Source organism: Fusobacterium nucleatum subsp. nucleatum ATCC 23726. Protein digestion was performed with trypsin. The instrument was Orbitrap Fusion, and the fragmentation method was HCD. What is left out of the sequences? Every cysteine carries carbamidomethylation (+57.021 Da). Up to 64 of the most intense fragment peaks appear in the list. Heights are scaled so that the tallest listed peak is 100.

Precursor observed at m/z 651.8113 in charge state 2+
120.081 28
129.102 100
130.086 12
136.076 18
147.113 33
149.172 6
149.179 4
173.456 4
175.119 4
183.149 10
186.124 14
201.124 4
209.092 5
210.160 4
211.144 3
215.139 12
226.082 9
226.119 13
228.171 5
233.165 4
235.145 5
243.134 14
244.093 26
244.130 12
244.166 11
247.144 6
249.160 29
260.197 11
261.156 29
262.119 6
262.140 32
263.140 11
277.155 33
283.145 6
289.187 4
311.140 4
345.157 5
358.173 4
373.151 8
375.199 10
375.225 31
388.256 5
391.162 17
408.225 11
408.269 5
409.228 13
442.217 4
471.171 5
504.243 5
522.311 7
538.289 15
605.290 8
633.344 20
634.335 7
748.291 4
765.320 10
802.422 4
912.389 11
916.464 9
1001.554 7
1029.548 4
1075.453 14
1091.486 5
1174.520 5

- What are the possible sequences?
  KVYFCTENNK
Certainty: confident

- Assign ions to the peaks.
    120.081 immonium F
  129.102 y1-H2O
  130.086 y1-NH3
  136.076 immonium Y
  147.113 y1
  210.160 b2-H2O
  211.144 b2-NH3
  228.171 b2
  244.130 y2-NH3
  261.156 y2
  358.173 y3-NH3
  375.199 y3
  471.171 YFC internal
  504.243 y4
  605.290 y5
  748.291 y6-NH3
  765.320 y6
  912.389 y7
  1075.453 y8
  1174.520 y9

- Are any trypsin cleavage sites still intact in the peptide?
  missed=1; after K1.

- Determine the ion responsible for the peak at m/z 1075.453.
  What appears at m/z 1075.453 is y8, namely the last 8 residues (YFCTENNK), charge 1+.

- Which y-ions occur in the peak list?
  y1, y2, y3, y4, y5, y6, y7, y8 and y9.

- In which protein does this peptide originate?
  Pyridoxamine 5'-phosphate oxidase family protein (pdxH3, D5RBV9), residues 38 to 47.